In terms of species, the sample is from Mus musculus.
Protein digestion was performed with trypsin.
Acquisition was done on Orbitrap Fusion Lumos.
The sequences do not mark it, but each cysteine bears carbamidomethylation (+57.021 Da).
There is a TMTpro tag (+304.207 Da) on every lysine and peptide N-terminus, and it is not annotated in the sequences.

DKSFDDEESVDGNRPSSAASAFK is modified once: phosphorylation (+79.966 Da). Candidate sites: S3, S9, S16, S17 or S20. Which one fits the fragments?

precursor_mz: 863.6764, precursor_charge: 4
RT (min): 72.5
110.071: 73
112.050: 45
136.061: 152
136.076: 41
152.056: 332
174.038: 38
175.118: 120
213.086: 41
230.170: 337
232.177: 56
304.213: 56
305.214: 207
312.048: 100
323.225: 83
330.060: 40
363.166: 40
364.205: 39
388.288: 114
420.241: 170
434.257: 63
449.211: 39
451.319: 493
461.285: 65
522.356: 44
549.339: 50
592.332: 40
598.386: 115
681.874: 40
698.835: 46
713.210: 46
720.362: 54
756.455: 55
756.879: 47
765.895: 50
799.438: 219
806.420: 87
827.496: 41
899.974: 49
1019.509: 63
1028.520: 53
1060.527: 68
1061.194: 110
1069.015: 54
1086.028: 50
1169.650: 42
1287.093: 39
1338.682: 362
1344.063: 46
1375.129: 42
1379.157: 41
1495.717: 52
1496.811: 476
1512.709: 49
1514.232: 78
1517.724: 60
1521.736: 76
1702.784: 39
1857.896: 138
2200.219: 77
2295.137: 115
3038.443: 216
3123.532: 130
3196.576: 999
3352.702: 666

The peptide is DKS(+79.97)FDDEESVDGNRPSSAASAFK; the site is S3. Fits S3, not S9: b6^2 at 698.835, y17^2 at 1028.520 and y18^2 at 1086.028. Supporting ion data: y13^2 at 806.420, y17^2 at 1028.520 and y12 at 1496.811. Fit: S3, not S16. y13^2 at 806.420, y17^2 at 1028.520 and y12 at 1496.811 can be explained by S3 but not by S17.

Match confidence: 99%
Interpreted peaks: cleaved tag (305.214); b1 (420.241); y1 (451.319); b3-98^2 (461.285); b5-98^2 (592.332); y2 (598.386); b6^2 (698.835); y4 (756.455); y13^2 (806.420); y5 (827.496); y17-18^2 (1019.509); y17^2 (1028.520); y18^2 (1086.028); y9 (1169.650); y12 (1496.811); b11-98 (1857.896)